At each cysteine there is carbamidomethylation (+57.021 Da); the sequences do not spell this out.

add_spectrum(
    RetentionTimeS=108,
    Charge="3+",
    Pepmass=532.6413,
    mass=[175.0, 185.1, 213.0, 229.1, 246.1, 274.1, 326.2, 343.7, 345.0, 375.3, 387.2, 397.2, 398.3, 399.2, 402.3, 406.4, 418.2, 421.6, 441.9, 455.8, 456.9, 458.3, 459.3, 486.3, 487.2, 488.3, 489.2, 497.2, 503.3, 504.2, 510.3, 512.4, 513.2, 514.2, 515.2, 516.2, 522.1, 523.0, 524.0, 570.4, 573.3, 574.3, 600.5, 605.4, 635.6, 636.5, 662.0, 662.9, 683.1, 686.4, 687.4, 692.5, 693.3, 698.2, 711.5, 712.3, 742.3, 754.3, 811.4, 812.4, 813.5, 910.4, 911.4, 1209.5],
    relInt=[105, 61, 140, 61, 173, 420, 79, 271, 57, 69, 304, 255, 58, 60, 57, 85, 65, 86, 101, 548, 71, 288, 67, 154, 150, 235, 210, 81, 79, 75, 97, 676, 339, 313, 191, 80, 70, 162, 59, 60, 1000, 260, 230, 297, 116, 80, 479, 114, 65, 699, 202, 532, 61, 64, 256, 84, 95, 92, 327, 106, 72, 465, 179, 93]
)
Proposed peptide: VLLAPMEGVLDALVR
Estimated probability: 0.99
Formula: C72H126N18O20S
Calculated monoisotopic mass: 1594.9116 Da
Mass error: -6.0 ppm
Bonds covered: 12 of 14
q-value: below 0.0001
Annotated peaks: 573.3: y5 | 686.4: y6 | 512.4: b10^2 | 455.8: b9^2 | 692.5: y13^2 | 662.0: b13^2 | 910.4: b9 | 274.1: y2 | 811.4: b8 | 387.2: y3 | 605.4: b12^2 | 458.3: y4 | 343.7: y6^2 | 574.3: y5 isotope | 711.5: b14^2 | 397.2: b4 | 600.5: y11^2 | 687.4: y6 isotope | 911.4: b9 isotope | 486.3: y9^2 | 812.4: b8 isotope | 175.0: y1 | 1209.5: b12 | 754.3: b7 | 421.6: y8^2 | 406.4: b8^2 | 326.2: b3 | 503.3: b10-H2O^2 | 459.3: y4 isotope | 185.1: a2 | 398.3: b4 isotope

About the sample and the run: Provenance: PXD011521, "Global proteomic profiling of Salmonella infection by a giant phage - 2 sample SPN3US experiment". Enzymatic digestion was performed using trypsin. The spectra were recorded on LTQ Orbitrap Velos. Fragment m/z values are accurate only to about 0.5.